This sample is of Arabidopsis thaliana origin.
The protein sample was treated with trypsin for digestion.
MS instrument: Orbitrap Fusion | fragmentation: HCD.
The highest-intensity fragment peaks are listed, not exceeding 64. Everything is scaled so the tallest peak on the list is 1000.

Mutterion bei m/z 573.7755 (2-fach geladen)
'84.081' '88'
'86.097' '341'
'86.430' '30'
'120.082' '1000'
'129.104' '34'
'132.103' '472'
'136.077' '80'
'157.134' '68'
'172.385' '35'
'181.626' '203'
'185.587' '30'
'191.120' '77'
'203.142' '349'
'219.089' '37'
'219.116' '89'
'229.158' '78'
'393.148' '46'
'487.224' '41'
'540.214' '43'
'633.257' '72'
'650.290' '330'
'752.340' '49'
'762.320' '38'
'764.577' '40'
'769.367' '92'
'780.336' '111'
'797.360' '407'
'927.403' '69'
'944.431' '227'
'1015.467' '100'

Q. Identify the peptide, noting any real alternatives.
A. KEDNYFFAL, very high

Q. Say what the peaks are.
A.
84.081  imm K-NH3
86.097  imm L/I
120.082  imm F
132.103  y1
136.077  imm Y
191.120  internal FA-CO
203.142  y2
219.116  internal FA
393.148  internal DNY
487.224  b4
540.214  internal DNYF
633.257  b5-NH3
650.290  b5
769.367  a6
780.336  b6-NH3
797.360  b6
927.403  b7-NH3
944.431  b7
1015.467  b8

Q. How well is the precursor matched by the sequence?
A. Calculation gives m/z 573.7769, hence an error of -2.5 ppm.

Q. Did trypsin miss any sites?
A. No cut occurred after K1, so the count is 1.

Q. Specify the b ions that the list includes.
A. b4, b5, b6, b7 and b8.